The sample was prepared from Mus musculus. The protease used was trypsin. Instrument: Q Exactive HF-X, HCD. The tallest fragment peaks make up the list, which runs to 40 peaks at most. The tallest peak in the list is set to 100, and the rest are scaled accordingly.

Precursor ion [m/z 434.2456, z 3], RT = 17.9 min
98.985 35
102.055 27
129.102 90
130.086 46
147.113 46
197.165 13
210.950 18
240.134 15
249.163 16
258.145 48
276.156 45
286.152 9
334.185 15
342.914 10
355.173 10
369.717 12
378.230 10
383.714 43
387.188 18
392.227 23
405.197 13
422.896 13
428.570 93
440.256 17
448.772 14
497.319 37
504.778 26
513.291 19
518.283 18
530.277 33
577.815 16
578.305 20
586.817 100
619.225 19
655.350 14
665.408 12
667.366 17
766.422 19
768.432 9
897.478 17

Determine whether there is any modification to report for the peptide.
Nope.

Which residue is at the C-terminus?
K (lysine).

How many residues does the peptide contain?
Residue count: 10.

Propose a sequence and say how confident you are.
KIRQQEIEEK
Posterior probability: 0.99

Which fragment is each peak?
102.055 -> imm. E; 129.102 -> y(1)-H2O; 130.086 -> y(1)-NH3; 147.113 -> y(1); 258.145 -> y(2)-H2O; 276.156 -> y(2); 383.714 -> b(6)-NH3^2; 387.188 -> y(3)-H2O; 392.227 -> b(6)^2; 405.197 -> y(3); 428.570 -> p-NH3^3; 440.256 -> b(7)-NH3^2; 448.772 -> b(7)^2; 504.778 -> b(8)-NH3^2; 513.291 -> b(8)^2; 518.283 -> y(4); 530.277 -> y(8)^2; 577.815 -> b(9)^2; 578.305 -> y(9)-NH3^2; 586.817 -> y(9)^2; 766.422 -> b(6)-NH3

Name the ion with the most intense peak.
The ion y(9)^2 gives the peak at m/z 586.817; it corresponds to the last 9 residues (IRQQEIEEK), charge 2+.

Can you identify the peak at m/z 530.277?
mz=530.277; ion=y(8)^2; description=the last 8 residues (RQQEIEEK), charge 2+

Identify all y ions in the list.
y1, y2, y3, y4, y8 and y9.